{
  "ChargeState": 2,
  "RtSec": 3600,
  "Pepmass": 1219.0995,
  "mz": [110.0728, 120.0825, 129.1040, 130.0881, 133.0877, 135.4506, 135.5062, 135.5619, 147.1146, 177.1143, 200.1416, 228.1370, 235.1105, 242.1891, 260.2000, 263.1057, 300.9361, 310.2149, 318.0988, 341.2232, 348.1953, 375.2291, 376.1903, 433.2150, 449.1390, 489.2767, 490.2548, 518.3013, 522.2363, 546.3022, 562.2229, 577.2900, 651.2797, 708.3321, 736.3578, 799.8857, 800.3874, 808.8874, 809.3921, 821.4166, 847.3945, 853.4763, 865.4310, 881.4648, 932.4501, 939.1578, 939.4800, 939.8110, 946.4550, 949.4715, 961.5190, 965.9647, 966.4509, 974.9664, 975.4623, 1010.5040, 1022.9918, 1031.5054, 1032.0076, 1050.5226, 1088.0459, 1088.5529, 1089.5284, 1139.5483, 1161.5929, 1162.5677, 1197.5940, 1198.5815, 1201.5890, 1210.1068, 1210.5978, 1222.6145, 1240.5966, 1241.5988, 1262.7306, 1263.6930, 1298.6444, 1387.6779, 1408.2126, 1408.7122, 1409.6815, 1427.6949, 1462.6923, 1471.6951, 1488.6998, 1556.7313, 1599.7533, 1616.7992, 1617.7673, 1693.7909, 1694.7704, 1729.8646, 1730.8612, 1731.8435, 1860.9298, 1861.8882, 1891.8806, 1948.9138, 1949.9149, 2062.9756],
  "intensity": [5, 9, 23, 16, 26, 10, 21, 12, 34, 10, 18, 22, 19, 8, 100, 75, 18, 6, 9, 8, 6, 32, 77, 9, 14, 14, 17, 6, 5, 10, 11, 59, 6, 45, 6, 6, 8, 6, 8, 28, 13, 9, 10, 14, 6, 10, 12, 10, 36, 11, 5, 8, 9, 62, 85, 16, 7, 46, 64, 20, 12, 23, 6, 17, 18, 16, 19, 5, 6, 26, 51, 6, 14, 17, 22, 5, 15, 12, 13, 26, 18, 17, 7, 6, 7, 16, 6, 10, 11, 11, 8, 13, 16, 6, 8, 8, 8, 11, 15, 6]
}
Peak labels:
m/z 110.07: imm(H)
m/z 120.08: imm(F)
m/z 129.10: y1-H2O
m/z 130.09: y1-NH3
m/z 147.11: y1
m/z 235.11: a2
m/z 242.19: y2-H2O
m/z 260.20: y2
m/z 263.11: b2
m/z 318.10: SDD internal
m/z 348.20: a3
m/z 375.23: y3
m/z 376.19: b3
m/z 449.14: MSDD internal
m/z 489.28: b4
m/z 490.25: y4
m/z 518.30: a5
m/z 546.30: b5
m/z 577.29: y5
m/z 708.33: y6
m/z 799.89: b14-H2O++
m/z 800.39: b14-NH3++
m/z 808.89: b14++
m/z 809.39: b14++ M+1
m/z 821.42: y7
m/z 847.39: y14++
m/z 865.43: b15++
m/z 881.46: b8
m/z 932.45: y8-NH3
m/z 946.46: y16++
m/z 949.47: y8
m/z 965.96: b17-NH3++
m/z 966.45: y17-NH3++
m/z 974.97: y17++
m/z 975.46: y17++ M+1
m/z 1010.50: b9
m/z 1022.99: y18-NH3++
m/z 1031.51: y18++
m/z 1032.01: y18++ M+1
m/z 1050.52: y9
m/z 1088.05: y19++
m/z 1088.55: y19++ M+1
m/z 1139.55: b10
m/z 1161.59: y20++
m/z 1197.59: y10
m/z 1210.60: parent-NH3++
m/z 1240.60: b11
m/z 1241.60: b11 M+1
m/z 1298.64: y11
m/z 1387.68: b12
m/z 1409.68: y12-H2O
m/z 1427.69: y12
m/z 1488.70: b13
m/z 1556.73: y13
m/z 1599.75: b14-NH3
m/z 1693.79: y14
m/z 1729.86: b15
m/z 1730.86: b15 M+1
m/z 1891.88: y16
m/z 1948.91: y17
m/z 1949.91: y17 M+1
m/z 2062.98: b18
Call: DFILGPTHEETFTQLMSDDIK 99%
Modified residues: none
Calculated monoisotopic mass: 2436.1519 Da
Explained intensity: 76%
Neutral mass: 2436.184 Da
Order not shown by the fragments: P6-T7

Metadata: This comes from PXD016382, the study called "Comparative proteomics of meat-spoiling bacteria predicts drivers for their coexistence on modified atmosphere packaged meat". The peptides result from digestion with trypsin. Instrument = Q Exactive HF-X; fragmentation = HCD.